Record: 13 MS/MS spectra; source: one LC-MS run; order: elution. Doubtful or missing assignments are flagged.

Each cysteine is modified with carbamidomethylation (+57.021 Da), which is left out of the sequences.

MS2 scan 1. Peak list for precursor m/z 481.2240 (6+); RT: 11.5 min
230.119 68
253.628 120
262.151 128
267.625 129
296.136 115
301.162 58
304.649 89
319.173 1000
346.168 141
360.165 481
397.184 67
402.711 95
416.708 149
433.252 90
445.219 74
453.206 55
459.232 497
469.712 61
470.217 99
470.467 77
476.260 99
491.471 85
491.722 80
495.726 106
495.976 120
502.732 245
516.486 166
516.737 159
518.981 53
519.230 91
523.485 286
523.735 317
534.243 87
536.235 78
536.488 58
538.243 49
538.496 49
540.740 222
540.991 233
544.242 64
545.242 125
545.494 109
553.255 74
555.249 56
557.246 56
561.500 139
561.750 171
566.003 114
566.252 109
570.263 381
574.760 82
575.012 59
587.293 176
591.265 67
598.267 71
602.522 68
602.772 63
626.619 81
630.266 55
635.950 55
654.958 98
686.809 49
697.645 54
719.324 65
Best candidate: HGTTHGQIGDTTGHSHSGHGQSTQRGSR picked at isotope +1
Match confidence: 0.40
Lower-ranked matches: HGTTHGQIGDTTGHSHSGHGQSTQ[Deamidated]RGSR (prob. 0.35); HGTTHGQIGDTTGHSHSGHGQ[Deamidated]STQRGSR (prob. 0.25)
Marked peaks, taking the likeliest candidate:
319.173 → y_3+
360.165 → b_7++
502.732 → b_10++
416.708 → b_8++
267.625 → b_5++
262.151 → y_2+
296.136 → b_3+
654.958 → b_20+++
534.243 → b_5+
445.219 → b_9++
553.255 → b_11++
397.184 → b_4+
591.265 → b_6+
719.324 → b_7+
301.162 → y_3-H2O+
635.950 → b_19+++
697.645 → b_21+++

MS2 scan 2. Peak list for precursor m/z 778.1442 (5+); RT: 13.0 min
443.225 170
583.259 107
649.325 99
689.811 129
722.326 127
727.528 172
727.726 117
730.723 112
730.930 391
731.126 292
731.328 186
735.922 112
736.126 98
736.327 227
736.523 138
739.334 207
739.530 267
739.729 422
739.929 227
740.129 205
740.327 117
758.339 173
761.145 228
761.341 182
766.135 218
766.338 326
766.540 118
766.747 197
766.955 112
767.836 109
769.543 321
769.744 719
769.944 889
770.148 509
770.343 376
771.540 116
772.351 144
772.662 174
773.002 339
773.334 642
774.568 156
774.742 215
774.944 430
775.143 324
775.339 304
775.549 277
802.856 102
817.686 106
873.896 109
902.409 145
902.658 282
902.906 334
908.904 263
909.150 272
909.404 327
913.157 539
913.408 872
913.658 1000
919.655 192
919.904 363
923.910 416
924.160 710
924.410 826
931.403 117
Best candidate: GHPGSSRGGRQ[Deamidated]GYHHEHSVDSSGHSGSHHSHTTSQGR picked at isotope +1
Match confidence: 0.50
Lower-ranked matches: GHPGSSRGGRQGYHHEHSVDSSGHSGSHHSHTTSQGR picked at isotope +2 (prob. 0.10)
Marked peaks, taking the likeliest candidate:
919.904 → b_17++
766.747 → y_36^5 M+1
758.339 → y_14++
689.811 → y_13++
766.540 → y_36^5
931.403 → y_18++
817.686 → y_23+++
649.325 → y_6+

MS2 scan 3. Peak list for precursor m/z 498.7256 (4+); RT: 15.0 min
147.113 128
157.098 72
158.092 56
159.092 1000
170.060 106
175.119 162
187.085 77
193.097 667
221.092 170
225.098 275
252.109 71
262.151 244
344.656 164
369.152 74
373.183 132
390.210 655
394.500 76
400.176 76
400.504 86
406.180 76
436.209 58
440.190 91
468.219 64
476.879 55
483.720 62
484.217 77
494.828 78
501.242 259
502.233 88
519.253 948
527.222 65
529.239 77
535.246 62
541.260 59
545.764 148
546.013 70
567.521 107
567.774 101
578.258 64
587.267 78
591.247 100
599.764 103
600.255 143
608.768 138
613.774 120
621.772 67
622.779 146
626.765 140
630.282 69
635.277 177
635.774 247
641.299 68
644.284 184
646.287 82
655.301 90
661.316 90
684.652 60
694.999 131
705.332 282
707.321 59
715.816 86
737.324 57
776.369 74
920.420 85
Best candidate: HSGSASRN[Deamidated]HHGSAWEQSR
Match confidence: 0.60
Lower-ranked matches: HSGSASR[Deamidated]NHHGSAWEQSR (prob. 0.30)
Marked peaks, taking the likeliest candidate:
159.092 → Imm-W
519.253 → y_4+
390.210 → y_3+
705.332 → y_5+
225.098 → b_2+
501.242 → y_4-H2O+
635.774 → b_13-NH3++
262.151 → y_2+
644.284 → b_13++
635.277 → b_13-H2O++
344.656 → y_5-NH3++
175.119 → y_1+
600.255 → b_12-NH3++
608.768 → b_12++
373.183 → y_3-NH3+
599.764 → b_12-H2O++
440.190 → b_5+
920.420 → y_8+
646.287 → y_11-H2O++
529.239 → y_9++
406.180 → b_12+++
369.152 → b_4+
776.369 → y_6+
527.222 → b_6+
737.324 → b_14++
158.092 → y_1-NH3+

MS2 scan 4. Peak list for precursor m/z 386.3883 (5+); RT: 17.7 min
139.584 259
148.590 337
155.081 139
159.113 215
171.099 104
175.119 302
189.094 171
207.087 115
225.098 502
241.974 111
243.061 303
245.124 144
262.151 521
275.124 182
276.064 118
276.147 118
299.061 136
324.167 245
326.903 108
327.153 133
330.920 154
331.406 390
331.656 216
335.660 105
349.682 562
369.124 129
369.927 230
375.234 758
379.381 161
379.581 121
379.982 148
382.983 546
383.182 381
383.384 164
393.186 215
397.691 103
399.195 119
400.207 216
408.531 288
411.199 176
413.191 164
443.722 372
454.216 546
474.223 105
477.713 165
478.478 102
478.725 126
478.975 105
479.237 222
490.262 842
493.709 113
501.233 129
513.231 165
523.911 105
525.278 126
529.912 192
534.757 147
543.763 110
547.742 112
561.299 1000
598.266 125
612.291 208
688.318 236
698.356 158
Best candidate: HSVSRHHEASTHADISR picked at isotope +1
Match confidence: 0.90
Lower-ranked matches: nothing close
Marked peaks:
561.299 → y_5+
490.262 → y_4+
375.234 → y_3+
349.682 → y_6++
454.216 → y_12+++
262.151 → y_2+
225.098 → b_2+
443.722 → y_8++
175.119 → y_1+
408.531 → y_11+++
324.167 → b_3+
479.237 → y_9++
400.207 → y_7++
393.186 → b_4-H2O+
612.291 → y_11++
275.124 → int(HH)
411.199 → b_4+
698.356 → y_6+
534.757 → y_10-H2O++
245.124 → y_2-NH3+
207.087 → b_2-H2O+
543.763 → y_10++

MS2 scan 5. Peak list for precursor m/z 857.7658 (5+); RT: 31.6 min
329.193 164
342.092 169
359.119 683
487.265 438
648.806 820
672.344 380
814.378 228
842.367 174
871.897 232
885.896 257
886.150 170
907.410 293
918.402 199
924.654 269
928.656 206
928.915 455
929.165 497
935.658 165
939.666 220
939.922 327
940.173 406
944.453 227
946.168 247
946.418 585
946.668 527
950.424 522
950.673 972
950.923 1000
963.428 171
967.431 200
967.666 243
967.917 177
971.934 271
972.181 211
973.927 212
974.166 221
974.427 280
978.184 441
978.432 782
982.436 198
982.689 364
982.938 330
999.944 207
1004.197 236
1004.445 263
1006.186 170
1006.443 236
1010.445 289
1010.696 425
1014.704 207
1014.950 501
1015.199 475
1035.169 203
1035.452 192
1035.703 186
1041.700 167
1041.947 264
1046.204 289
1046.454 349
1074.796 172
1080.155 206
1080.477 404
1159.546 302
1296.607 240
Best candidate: NDEQSGDGSRHSWSHHHEASTQADSSRHSQ[Deamidated]SGQGQSAGPR picked at isotope +1
Match confidence: 0.45
Lower-ranked matches: nothing close
Marked peaks:
359.119 → b_3+
487.265 → y_5+
672.344 → y_7+
907.410 → y_18++
871.897 → y_17++
814.378 → y_16++
944.453 → y_10+
342.092 → b_3-NH3+
329.193 → y_3+

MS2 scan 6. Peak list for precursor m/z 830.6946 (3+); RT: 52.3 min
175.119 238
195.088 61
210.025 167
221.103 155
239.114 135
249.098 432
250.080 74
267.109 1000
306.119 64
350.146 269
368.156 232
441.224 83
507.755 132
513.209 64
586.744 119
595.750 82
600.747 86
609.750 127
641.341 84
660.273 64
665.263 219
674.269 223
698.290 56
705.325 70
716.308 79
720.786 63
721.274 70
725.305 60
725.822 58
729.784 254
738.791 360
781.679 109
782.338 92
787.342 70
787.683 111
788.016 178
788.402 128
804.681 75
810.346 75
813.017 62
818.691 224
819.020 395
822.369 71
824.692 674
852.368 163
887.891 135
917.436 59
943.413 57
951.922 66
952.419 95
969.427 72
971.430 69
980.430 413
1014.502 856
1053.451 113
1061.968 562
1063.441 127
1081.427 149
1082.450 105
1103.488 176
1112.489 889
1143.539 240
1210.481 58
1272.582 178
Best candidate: not identified

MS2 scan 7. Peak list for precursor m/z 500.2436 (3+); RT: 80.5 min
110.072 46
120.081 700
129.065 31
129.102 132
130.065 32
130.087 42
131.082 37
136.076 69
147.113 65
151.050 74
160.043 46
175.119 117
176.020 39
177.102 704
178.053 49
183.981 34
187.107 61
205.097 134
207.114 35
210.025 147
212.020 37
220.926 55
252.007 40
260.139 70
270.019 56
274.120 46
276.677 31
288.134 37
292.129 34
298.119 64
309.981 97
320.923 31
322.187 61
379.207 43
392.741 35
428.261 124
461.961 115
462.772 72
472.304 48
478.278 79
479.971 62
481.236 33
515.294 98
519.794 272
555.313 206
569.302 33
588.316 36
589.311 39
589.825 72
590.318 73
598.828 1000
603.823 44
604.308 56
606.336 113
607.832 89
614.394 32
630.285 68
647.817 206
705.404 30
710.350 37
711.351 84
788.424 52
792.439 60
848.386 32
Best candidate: GFSANS[Phospho]ARLPGVSR
Match confidence: 0.98
Lower-ranked matches: nothing close
Marked peaks:
598.828 → y_12-H3PO4++
177.102 → a_2+
120.081 → Imm-F
519.794 → y_10-H3PO4++
555.313 → y_11-H3PO4++
647.817 → y_12++
205.097 → b_2+
428.261 → y_8++
175.119 → y_1+
515.294 → y_5+
462.772 → y_9-H3PO4++
187.107 → int(VS)
274.120 → b_3-H2O+
392.741 → y_7++
292.129 → b_3+
481.236 → y_13+++

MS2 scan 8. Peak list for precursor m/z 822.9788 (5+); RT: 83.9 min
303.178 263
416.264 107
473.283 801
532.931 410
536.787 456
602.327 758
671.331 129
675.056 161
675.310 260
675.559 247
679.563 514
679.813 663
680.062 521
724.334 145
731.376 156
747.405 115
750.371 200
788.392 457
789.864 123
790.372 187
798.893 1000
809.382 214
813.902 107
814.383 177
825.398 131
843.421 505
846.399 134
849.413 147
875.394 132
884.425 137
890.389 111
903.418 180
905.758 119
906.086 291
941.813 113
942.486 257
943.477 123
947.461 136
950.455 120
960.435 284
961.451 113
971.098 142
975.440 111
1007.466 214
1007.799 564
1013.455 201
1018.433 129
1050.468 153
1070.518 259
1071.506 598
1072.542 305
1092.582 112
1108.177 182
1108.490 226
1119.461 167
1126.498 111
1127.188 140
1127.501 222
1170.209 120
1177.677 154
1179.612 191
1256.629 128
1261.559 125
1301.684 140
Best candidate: AGTGLKGEEVEGAGWMPGREPTTHAEAQGDEGDGEEGLQR picked at isotope +2
Match confidence: 0.90
Lower-ranked matches: nothing close
Marked peaks:
473.283 → y_4+
602.327 → y_5+
1007.799 → b_30+++ M+1
843.421 → b_9+
788.392 → y_7+
960.435 → y_9+
303.178 → y_2+
942.486 → b_10+
1007.466 → b_30+++
1013.455 → y_29+++
903.418 → y_8+
731.376 → y_6+
1050.468 → b_31+++
825.398 → b_9-H2O+
1256.629 → b_14+
890.389 → y_17-H2O++
416.264 → y_3+

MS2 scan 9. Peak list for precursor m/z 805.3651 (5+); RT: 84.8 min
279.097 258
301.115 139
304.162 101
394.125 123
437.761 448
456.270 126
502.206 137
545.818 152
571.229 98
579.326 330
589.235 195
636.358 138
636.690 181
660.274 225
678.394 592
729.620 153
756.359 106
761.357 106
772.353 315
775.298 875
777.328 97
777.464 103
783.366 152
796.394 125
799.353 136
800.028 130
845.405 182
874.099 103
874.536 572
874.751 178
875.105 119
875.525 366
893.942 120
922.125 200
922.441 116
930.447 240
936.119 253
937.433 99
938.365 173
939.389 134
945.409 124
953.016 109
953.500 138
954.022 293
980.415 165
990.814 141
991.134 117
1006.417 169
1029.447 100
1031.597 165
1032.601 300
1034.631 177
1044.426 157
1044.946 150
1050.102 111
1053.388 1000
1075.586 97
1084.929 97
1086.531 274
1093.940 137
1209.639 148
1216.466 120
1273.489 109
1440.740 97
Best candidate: HGSYGSADYDYGESGFRHSQHGSVSYNSNPVVFKER picked at isotope +2
Match confidence: 0.85
Lower-ranked matches: nothing close
Marked peaks:
1053.388 → b_10+
775.298 → b_8+
678.394 → y_5+
437.761 → y_7++
579.326 → y_4+
1086.531 → y_19++
660.274 → b_7+
589.235 → b_6+
938.365 → b_9+
502.206 → b_5+
394.125 → int(DYD)
1216.466 → b_11+
1273.489 → b_12+
777.464 → y_6+
304.162 → y_2+
571.229 → b_6-H2O+
1075.586 → y_9+

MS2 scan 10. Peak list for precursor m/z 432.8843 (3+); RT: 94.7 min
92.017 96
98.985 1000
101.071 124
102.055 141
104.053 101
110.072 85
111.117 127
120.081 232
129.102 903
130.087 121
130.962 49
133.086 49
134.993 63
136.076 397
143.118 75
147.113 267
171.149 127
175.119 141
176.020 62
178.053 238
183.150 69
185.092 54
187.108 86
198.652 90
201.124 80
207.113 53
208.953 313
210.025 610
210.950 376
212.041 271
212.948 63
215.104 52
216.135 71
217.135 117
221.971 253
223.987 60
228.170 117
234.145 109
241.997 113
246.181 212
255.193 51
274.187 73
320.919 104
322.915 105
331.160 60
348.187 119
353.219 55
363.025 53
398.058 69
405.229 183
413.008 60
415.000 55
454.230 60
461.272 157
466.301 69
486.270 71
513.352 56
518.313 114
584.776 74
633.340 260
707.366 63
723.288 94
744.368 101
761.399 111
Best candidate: LKDLEALLNSK, carrying an iron(III) ion in place of three protons (+52.911 Da) at an undetermined site
Match confidence: 0.40
Lower-ranked matches: nothing close
Marked peaks:
129.102 → y_1-H2O+
147.113 → y_1+
461.272 → y_4+
102.055 → Imm-E
130.087 → y_1-NH3+
348.187 → y_3+
234.145 → y_2+
723.288 → b_6+
216.135 → y_2-H2O+
331.160 → y_3-NH3+

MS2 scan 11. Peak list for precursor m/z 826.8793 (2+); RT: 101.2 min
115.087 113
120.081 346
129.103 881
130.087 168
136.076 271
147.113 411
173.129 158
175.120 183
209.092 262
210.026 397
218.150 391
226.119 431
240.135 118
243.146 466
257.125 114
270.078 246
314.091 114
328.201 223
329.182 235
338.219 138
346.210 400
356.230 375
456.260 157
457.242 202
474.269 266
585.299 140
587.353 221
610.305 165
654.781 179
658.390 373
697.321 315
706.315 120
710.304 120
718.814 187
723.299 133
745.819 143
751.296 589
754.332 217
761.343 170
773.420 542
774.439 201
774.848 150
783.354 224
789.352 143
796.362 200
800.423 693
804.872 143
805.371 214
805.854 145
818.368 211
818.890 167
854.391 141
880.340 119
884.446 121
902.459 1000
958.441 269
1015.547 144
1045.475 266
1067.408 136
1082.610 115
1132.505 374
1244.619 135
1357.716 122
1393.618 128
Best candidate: NKLNDLEDALQQAK with an iron(III) ion in place of three protons (+52.911 Da); the site is not settled
Match confidence: 0.90
Lower-ranked matches: nothing close
Marked peaks:
902.459 → y_8+
129.103 → y_1-H2O+
751.296 → b_6+
773.420 → y_7+
243.146 → b_2+
226.119 → b_2-NH3+
147.113 → y_1+
346.210 → y_3+
218.150 → y_2+
356.230 → b_3+
658.390 → y_6+
474.269 → y_4+
329.182 → y_3-NH3+
328.201 → y_3-H2O+
587.353 → y_5+
818.368 → precursor-NH3++
457.242 → y_4-NH3+
761.343 → y_13-NH3++
130.087 → y_1-NH3+
456.260 → y_4-H2O+
1015.547 → y_9+
338.219 → b_3-H2O+
723.299 → a_6+
884.446 → y_8-H2O+
880.340 → b_7+
257.125 → int(QQ)

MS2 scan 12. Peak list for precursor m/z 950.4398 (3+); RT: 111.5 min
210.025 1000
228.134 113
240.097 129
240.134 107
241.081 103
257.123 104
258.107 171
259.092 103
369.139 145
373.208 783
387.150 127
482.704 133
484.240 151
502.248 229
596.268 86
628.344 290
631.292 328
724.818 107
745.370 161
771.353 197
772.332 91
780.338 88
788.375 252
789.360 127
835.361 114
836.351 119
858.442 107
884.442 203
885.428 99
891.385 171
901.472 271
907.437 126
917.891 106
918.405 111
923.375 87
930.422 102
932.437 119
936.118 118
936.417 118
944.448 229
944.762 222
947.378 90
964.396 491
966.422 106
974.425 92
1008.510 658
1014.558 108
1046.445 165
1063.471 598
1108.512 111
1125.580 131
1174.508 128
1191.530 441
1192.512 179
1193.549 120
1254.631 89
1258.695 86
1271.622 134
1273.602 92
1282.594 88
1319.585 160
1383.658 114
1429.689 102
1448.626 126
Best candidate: QYREEEEVQQEEEQLLREEPEK picked at isotope +2
Match confidence: 0.45
Lower-ranked matches: QYREEEEVQQEEEQ[Deamidated]LLREEPEK picked at isotope +1 (prob. 0.45)
Marked peaks, taking the likeliest candidate:
373.208 → y_3+
1063.471 → b_8+
964.396 → b_7+
1191.530 → b_9+
631.292 → y_5+
502.248 → y_4+
1046.445 → b_8-NH3+
1319.585 → b_10+
484.240 → y_4-H2O+
369.139 → int(QEE-H2O)
482.704 → b_7++
1174.508 → b_9-NH3+
387.150 → int(QEE)
1448.626 → b_11+
835.361 → b_6+
724.818 → b_11++
917.891 → b_14++
974.425 → b_15++
947.378 → b_7-NH3+
780.338 → b_12-H2O++
596.268 → b_9++

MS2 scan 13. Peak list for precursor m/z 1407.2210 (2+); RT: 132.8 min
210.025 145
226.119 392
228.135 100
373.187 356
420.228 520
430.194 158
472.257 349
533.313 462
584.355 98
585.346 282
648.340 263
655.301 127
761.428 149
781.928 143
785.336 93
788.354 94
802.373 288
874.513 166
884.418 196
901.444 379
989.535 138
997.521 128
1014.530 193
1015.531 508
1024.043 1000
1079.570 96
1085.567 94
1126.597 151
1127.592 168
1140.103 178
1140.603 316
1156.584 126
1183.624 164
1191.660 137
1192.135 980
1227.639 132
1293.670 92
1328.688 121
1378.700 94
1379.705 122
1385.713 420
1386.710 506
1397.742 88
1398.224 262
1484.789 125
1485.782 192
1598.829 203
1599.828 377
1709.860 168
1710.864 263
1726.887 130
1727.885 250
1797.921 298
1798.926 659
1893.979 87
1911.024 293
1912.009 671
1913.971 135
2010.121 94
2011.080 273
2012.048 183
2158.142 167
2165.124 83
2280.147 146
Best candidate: LNSDPQFVLAQN[Deamidated]VGTTHDLLDICLK picked at isotope +1
Match confidence: 0.65
Lower-ranked matches: LNSDPQFVLAQ[Deamidated]NVGTTHDLLDICLK picked at isotope +1 (prob. 0.20)
Marked peaks, taking the likeliest candidate:
1192.135 → y_21++
1912.009 → y_17+
1798.926 → y_16+
420.228 → y_3+
1015.531 → b_9+ M+1
1386.710 → y_12+ M+1
533.313 → y_4+
1385.713 → y_12+
226.119 → int(PQ)
901.444 → b_8+
1599.828 → y_14+
373.187 → int(PQF)
472.257 → int(PQFV)
802.373 → b_7+
585.346 → int(PQFVL)
2011.080 → y_18+
648.340 → y_5+
1710.864 → y_15-NH3+
1398.224 → precursor-NH3++
1727.885 → y_15+
884.418 → b_8-NH3+
1014.530 → b_9+
1485.782 → y_13+ M+1
1709.860 → y_15-H2O+
1127.592 → y_9+ M+1
2158.142 → y_19+
874.513 → y_7+
1183.624 → y_21-NH3++
430.194 → b_4+
1126.597 → y_9+
761.428 → y_6+
2280.147 → b_21+
989.535 → y_8+
1227.639 → y_10+
997.521 → y_18-NH3++
655.301 → b_6+
1484.789 → y_13+
1328.688 → y_11+
228.135 → b_2+
1079.570 → y_19++
1085.567 → b_10+
785.336 → b_7-NH3+
1893.979 → y_17-H2O+
2165.124 → b_20+

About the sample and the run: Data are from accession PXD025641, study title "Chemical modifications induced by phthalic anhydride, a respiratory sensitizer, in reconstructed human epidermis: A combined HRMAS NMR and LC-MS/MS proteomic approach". The sample analysed here came from Homo sapiens. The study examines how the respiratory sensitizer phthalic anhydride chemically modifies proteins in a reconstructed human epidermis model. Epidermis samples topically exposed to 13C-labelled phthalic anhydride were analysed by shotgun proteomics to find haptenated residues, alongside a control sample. Proteins precipitated with ammonium acetate in methanol, reduced with DTT, alkylated with iodoacetamide, trypsin digested; C18 nanoLC (160 min gradient), Orbitrap with HCD fragmentation, data-dependent MS/MS. Experimental condition: material: reconstructed human epidermis. Digested with trypsin. Acquisition was done on Q Exactive HF.